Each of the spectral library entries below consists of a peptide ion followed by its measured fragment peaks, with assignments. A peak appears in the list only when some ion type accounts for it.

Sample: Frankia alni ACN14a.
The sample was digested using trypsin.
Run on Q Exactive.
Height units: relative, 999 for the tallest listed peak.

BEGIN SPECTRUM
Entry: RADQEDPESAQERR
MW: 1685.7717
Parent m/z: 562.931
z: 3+
486.746=999 y8^2
715.299=564 b6
175.120=175 y1
166.114=161 y2^2
373.698=130 y6^2
765.830=75 y13^2
227.102=46 internal-PE
343.171=43 b3
698.272=40 b6-17
471.228=36 b4
477.737=35 y8-18^2
729.363=27 y6-17
END SPECTRUM
ID confidence: high, 99%

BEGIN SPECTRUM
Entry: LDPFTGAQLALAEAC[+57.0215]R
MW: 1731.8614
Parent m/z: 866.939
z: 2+
1159.589=999 y11
1260.638=938 y12
790.389=826 y7
903.473=631 y8
217.134=629 internal-PF-28
1031.531=590 y9
719.351=460 y6
606.266=453 y5
245.129=441 internal-PF
752.883=340 y14^2
346.176=325 internal-PFT
743.877=320 y14-18^2
1102.567=302 y10
406.187=263 y3
175.119=242 y1
120.081=234 immonium F
535.229=222 y4
1407.711=187 y13
328.165=172 internal-PFT-18
602.293=150 internal-PFTGAQ
474.234=141 internal-PFTGA
1504.757=103 y14
702.346=103 b7
360.155=98 internal-DPF
574.289=96 b5
229.118=95 b2
201.124=95 a2
249.123=86 internal-FT
326.171=85 b3
830.411=85 b8
403.199=76 internal-PFTG
335.149=72 y2
END SPECTRUM
ID confidence: high, 99%

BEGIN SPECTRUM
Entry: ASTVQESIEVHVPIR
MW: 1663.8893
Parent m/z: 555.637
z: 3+
385.256=999 y3
645.349=776 y11-17^2
621.383=656 y5
242.114=595 b3-18
173.129=577 internal-TV-28
849.493=503 y7
644.853=458 y11-18^2
484.324=439 y4
1049.613=394 y9
720.450=324 y6
525.310=241 y9^2
589.830=233 y10^2
1178.653=232 y10
653.860=209 y11^2
131.082=189 a2
201.124=178 internal-TV
175.119=175 y1
258.108=162 internal-QE
183.113=161 internal-TV-18
228.134=161 internal-VQ
159.077=157 b2
580.824=153 y10-18^2
311.198=150 y5^2
360.730=140 y6^2
341.182=134 b4-18
962.574=132 y8
425.252=113 y7^2
481.793=85 y8^2
230.113=84 internal-QE-28
260.125=83 b3
240.099=78 internal-QE-18
237.135=76 internal-VH
END SPECTRUM
ID confidence: high, 99%